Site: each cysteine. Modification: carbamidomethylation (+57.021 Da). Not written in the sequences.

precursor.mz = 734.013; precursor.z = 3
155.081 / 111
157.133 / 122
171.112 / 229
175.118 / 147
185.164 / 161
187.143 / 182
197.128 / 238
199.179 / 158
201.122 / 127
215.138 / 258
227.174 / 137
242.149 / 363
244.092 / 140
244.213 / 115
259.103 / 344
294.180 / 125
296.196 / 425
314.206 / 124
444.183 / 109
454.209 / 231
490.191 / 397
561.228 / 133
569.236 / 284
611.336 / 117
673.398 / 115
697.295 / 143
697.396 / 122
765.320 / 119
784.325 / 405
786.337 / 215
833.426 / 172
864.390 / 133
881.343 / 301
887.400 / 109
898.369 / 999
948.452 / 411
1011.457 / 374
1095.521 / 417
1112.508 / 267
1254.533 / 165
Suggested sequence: LTVVDTPGYGDAINSQDCFK (confidence 0.99)
Formula: C95H146N24O34S | Calculated mass: 2199.0154 Da | Explained intensity: 59% | Bond coverage: 11 of 19 | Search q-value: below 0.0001 | Organism: Sparus aurata | Measured neutral mass: 2199.017 Da | Residues the ladder does not order: L1-T2, V4-T6, P7-Y9, G10-A12, F19-K20
Peak annotations: internal PG (155.081); a2 (187.143); b2-18 (197.128); internal TV (201.122); b2 (215.138); internal QD (244.092); y2 (294.180); b3-18 (296.196); b3 (314.206); y3 (454.209); internal PGYGD (490.191); internal PGYGDA (561.228); y4 (569.236); b6-18 (611.336); y5 (697.295); y6 (784.325); y14^2 (786.337); y7-17 (881.343); y7 (898.369); y8 (1011.457); y11 (1254.533)

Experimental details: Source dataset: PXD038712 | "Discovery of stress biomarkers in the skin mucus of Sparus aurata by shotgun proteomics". Source organism: Sparus aurata. Conditions of this sample: material: skin mucus; treatment: hypoxia. Proteolysis: trypsin. Acquisition was done on Q Exactive.